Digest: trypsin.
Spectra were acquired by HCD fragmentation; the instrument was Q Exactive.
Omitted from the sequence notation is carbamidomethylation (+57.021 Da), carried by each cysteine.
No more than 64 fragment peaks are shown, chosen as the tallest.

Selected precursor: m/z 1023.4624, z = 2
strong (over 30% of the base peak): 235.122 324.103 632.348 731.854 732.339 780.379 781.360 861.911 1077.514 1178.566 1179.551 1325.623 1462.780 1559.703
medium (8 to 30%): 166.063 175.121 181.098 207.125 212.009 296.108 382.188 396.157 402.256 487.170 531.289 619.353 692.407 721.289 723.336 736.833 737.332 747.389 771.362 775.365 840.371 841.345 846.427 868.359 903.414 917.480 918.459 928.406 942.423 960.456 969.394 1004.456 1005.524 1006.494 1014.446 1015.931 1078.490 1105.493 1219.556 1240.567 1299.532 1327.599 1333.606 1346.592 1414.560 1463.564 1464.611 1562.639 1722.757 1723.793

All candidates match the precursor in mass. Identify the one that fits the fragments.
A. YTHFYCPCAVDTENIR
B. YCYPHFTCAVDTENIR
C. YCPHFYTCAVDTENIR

Candidate B: YCYPHFTCAVDTENIR. Matches among the b and y ions: 9 for A, 20 for B and 14 for C.

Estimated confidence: 99%
Explained peaks: {"175.121": "y1", "207.125": "internal-PH-CO", "235.122": "internal-PH", "296.108": "a2", "324.103": "b2", "402.256": "y3", "487.170": "b3", "531.289": "y4", "632.348": "y5", "721.289": "b5", "723.336": "y12-NH3++", "731.854": "y12++", "771.362": "y13-H2O++", "780.379": "y13++", "846.427": "y7", "861.911": "y14++", "868.359": "b6", "917.480": "y8", "969.394": "b7", "1014.446": "parent-H2O++", "1077.514": "y9", "1178.566": "y10", "1299.532": "b10", "1325.623": "y11", "1414.560": "b11", "1559.703": "y13", "1722.757": "y14"}